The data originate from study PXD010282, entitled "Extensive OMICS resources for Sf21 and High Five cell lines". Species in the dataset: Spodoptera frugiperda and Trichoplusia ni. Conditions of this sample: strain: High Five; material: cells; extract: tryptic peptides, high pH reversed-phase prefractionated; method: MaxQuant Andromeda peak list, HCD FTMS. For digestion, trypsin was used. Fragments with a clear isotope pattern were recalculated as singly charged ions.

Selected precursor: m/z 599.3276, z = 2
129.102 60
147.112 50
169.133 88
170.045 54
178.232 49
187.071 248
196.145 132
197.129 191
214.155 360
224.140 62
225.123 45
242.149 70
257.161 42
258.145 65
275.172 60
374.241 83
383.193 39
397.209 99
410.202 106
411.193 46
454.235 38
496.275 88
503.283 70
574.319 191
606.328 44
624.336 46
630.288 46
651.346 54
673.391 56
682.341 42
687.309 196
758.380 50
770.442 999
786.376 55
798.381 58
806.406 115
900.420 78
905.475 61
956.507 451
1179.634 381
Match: QIGEPVAEVQK
Match confidence: confident
Modifications: none
Molecular formula: C52H88N14O18
Intensity explained: 76%
Bonds covered: 8 of 10
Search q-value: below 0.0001
From protein: Splicing factor, arginine/serine-rich 15 isoform X1 (LOC113505932, A0A7E5WVQ1)
Location: 1378-1388
Observed mass: 1196.641 Da
Order taken from the database: Q1-I2, G3-E4
Interpreted peaks: 129.102 y(1)-H2O, 147.112 y(1), 169.133 int PV-CO, 187.071 int GE, 197.129 int PV, 214.155 a(2), 224.140 b(2)-H2O, 225.123 b(2)-NH3, 242.149 b(2), 257.161 y(2)-H2O, 258.145 y(2)-NH3, 275.172 y(2), 374.241 y(3), 383.193 int GEPV, 397.209 int IGEP, 410.202 b(4)-H2O, 411.193 b(4)-NH3, 496.275 int PVAEV, 503.283 y(4), 574.319 y(5), 606.328 b(6)-H2O, 624.336 b(6), 673.391 y(6), 770.442 y(7), 806.406 b(8)-H2O, 905.475 b(9)-H2O, 956.507 y(9)